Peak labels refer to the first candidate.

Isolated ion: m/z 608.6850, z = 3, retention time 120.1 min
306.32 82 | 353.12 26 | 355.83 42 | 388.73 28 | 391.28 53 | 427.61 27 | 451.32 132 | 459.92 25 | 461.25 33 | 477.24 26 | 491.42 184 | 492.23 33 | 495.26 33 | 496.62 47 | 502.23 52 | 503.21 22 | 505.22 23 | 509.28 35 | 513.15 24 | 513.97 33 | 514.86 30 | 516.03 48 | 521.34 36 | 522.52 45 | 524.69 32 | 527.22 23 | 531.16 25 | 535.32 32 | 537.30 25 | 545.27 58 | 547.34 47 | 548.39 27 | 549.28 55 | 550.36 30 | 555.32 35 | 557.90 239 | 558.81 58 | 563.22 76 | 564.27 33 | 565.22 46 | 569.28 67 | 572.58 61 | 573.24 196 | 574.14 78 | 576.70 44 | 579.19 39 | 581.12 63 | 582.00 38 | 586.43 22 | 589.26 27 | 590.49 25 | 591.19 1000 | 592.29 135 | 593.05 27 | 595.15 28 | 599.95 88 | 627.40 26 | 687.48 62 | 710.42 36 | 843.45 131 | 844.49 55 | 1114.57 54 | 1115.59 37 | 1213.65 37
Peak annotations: {"451.32": "y1 +K(tmtpro)", "306.32": "y2(2+) +C(cam)", "710.42": "y3 +V", "491.42": "y6(2+) +SLA", "569.28": "y8(2+) +GV", "461.25": "b5", "843.45": "b9", "1114.57": "b12 +SLA", "557.90": "b12(2+)", "1213.65": "b13 +V", "844.49": "b9 13C", "1115.59": "b12 13C"}
Interpretation: FGANAILGVSLAVC(cam)K(tmtpro) (confidence 99%)
PTMs: carbamidomethylation on C14 and a TMTpro tag on K15 | Calculated monoisotopic mass: 1823.0300 Da | Mass error: +1.7 ppm | Share of listed intensity explained: 25% | Bond coverage: 6 of 14 | Observed mass: 1823.033 Da | Stretches of unproven order: F1-A5, G8-V9, S10-A12

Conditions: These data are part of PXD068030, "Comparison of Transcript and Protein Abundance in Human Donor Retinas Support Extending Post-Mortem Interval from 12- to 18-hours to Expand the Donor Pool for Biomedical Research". In terms of species, the sample is from Homo sapiens. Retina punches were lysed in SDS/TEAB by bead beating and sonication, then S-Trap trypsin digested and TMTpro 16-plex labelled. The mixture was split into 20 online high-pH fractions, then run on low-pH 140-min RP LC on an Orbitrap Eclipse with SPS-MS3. Recorded for this sample: material: retina (macular punch inferior to fovea); mixed in multiplex: post-mortem interval 12 h and 18 h, 7 donors; fraction: high pH fraction 35% acetonitrile. The peptides come from proteins digested with trypsin. The fragmentation method was CID, and the measurements were made on Orbitrap Eclipse. MS2 resolution: low (0.5 m/z tolerance).